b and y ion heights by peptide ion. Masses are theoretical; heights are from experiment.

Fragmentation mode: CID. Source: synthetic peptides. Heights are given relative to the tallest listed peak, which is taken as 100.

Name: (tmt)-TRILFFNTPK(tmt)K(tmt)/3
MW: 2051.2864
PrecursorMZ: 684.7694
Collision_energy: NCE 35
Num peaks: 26
331.218 2 b1
376.276 19 y1
415.797 52 y3²⁺
466.321 24 y4²⁺
487.319 7 b2
504.316 5 b6²⁺
523.342 10 y5²⁺
561.337 10 b7²⁺
596.876 12 y6²⁺
600.403 5 b3
611.861 17 b8²⁺
660.387 5 b9²⁺
670.411 100 y7²⁺
713.487 2 b4
726.953 14 y8²⁺
733.534 5 y2
783.495 24 y9²⁺
830.586 38 y3
839.016 19 b10²⁺
860.556 7 b5
861.545 10 y10²⁺
931.634 17 y4
1007.624 5 b6
1045.677 2 y5
1121.667 10 b7
1222.715 7 b8

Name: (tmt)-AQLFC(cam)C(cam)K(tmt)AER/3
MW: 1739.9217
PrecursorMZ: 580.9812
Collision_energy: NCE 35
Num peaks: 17
175.119 11 y1
301.207 7 b1
366.732 2 y4²⁺
375.199 7 y3
429.266 18 b2
446.747 9 y5²⁺
526.763 7 y6²⁺
542.350 34 b3
600.297 11 y7²⁺
656.839 14 y8²⁺
683.872 39 b7²⁺
689.418 18 b4
719.391 20 b8²⁺
720.868 30 y9²⁺
783.912 100 b9²⁺
849.449 2 b5
892.487 2 y5

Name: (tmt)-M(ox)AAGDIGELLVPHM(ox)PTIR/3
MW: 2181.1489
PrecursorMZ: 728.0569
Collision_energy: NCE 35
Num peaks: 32
377.206 2 b1
385.703 4 y6²⁺
434.229 24 y7²⁺
448.243 1 b2
483.763 6 y8²⁺
486.303 10 y4
519.280 2 b3
540.305 3 y9²⁺
576.301 2 b4
596.847 5 y10²⁺
633.339 8 y5
661.368 3 y11²⁺
689.879 3 y12²⁺
691.328 15 b5
746.421 7 y13²⁺
770.398 4 y6
775.416 4 b13²⁺
803.935 21 y14²⁺
804.412 19 b6
832.445 1 y15²⁺
848.934 4 b14²⁺
861.434 4 b7
867.451 100 y7
903.483 2 y17²⁺
947.984 2 b16²⁺
966.519 13 y8
990.476 35 b8
1004.526 5 b17²⁺
1079.603 6 y9
1103.560 12 b9
1216.645 6 b10
1315.713 12 b11

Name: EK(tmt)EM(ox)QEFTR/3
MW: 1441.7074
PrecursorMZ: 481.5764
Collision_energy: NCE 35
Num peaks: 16
175.119 13 y1
276.167 17 y2
308.679 2 b3²⁺
340.672 11 y5²⁺
382.197 41 b4²⁺
414.189 41 y6²⁺
423.235 100 y3
446.226 9 b5²⁺
487.308 13 b2
510.747 11 b6²⁺
552.278 50 y4
584.281 4 b7²⁺
616.350 11 b3
634.805 22 b8²⁺
680.336 50 y5
827.372 2 y6

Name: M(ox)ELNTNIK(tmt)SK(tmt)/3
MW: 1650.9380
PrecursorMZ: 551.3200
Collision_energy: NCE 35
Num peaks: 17
277.085 15 b2
376.276 15 y1
390.169 25 b3
410.786 52 y3²⁺
463.308 25 y2
467.328 17 y4²⁺
504.212 12 b4
524.350 71 y5²⁺
574.874 38 y6²⁺
595.326 12 b8²⁺
605.260 6 b5
631.895 100 y7²⁺
638.842 6 b9²⁺
688.437 71 y8²⁺
719.303 2 b6
752.959 8 y9²⁺
832.387 6 b7

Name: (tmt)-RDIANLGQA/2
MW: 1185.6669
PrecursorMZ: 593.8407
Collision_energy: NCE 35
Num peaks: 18
218.114 1 y2
275.135 1 y3
343.213 3 b4²⁺
386.271 6 b1
388.219 1 y4
400.235 5 b5²⁺
456.777 7 b6²⁺
485.288 16 b7²⁺
501.298 18 b2
502.262 6 y5
549.317 100 b8²⁺
573.299 22 y6
614.382 3 b3
685.419 5 b4
686.383 7 y7
799.462 6 b5
912.546 6 b6
969.568 8 b7

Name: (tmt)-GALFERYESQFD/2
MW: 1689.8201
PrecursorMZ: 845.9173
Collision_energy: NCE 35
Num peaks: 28
281.113 2 y2
287.192 4 b1
358.229 8 b2
409.172 1 y3
452.266 12 b6²⁺
471.313 13 b3
472.709 5 y7²⁺
496.204 2 y4
533.798 2 b7²⁺
598.319 35 b8²⁺
610.765 3 y9²⁺
618.381 12 b4
625.246 1 y5
641.835 8 b9²⁺
705.864 100 b10²⁺
747.424 23 b5
779.399 80 b11²⁺
788.310 39 y6
903.525 7 b6
944.411 19 y7
1066.588 1 b7
1073.453 11 y8
1195.631 6 b8
1220.522 11 y9
1282.663 4 b9
1333.606 5 y10
1404.643 2 y11
1410.721 3 b10

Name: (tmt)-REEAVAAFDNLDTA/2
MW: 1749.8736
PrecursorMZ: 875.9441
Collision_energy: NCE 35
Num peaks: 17
386.271 2 b1
478.772 5 b7²⁺
515.314 2 b2
552.306 10 b8²⁺
609.819 58 b9²⁺
644.357 4 b3
666.841 22 b10²⁺
715.394 3 b4
723.383 7 b11²⁺
780.896 100 b12²⁺
814.462 10 b5
831.420 14 b13²⁺
885.499 5 b6
956.536 8 b7
1103.605 6 b8
1218.632 6 b9
1332.675 1 b10

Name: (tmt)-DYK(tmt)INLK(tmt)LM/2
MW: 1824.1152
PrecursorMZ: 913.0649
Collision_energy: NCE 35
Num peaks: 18
345.197 6 b1
508.260 1 b2
603.368 3 b6²⁺
620.400 6 y3
659.438 2 y7²⁺
733.484 4 y4
740.970 100 y8²⁺
781.997 65 b7²⁺
838.539 45 b8²⁺
847.527 23 y5
865.518 8 b3
960.611 6 y6
978.602 5 b4
1092.645 7 b5
1205.729 6 b6
1317.869 2 y7
1480.933 5 y8
1562.987 1 b7

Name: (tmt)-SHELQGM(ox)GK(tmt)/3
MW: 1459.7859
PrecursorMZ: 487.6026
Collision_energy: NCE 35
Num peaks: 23
227.634 3 b2²⁺
290.670 8 y3²⁺
292.156 25 b3²⁺
317.202 6 b1
319.181 6 y4²⁺
348.698 36 b4²⁺
376.276 12 y1
383.210 13 y5²⁺
412.727 100 b5²⁺
433.297 70 y2
439.752 9 y6²⁺
441.238 70 b6²⁺
454.261 27 b2
504.273 2 y7²⁺
514.755 62 b7²⁺
543.266 8 b8²⁺
580.333 16 y3
583.304 29 b3
637.354 64 y4
696.388 49 b4
765.413 7 y5
824.446 12 b5
881.468 3 b6

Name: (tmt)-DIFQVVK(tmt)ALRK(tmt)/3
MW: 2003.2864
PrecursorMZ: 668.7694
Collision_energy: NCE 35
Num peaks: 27
345.197 40 b1
358.753 5 y4²⁺
376.276 62 y1
458.281 19 b2
532.377 6 y2
537.382 9 y5²⁺
586.916 19 y6²⁺
605.350 17 b3
636.450 39 y7²⁺
644.905 30 b7²⁺
645.461 25 y3
680.424 19 b8²⁺
700.479 23 y8²⁺
716.498 10 y4
733.408 22 b4
736.966 24 b9²⁺
774.013 65 y9²⁺
815.016 69 b10²⁺
830.556 100 y10²⁺
832.477 20 b5
931.545 10 b6
1073.756 5 y5
1172.824 3 y6
1271.893 1 y7
1288.803 2 b7
1359.840 1 b8
1472.924 2 b9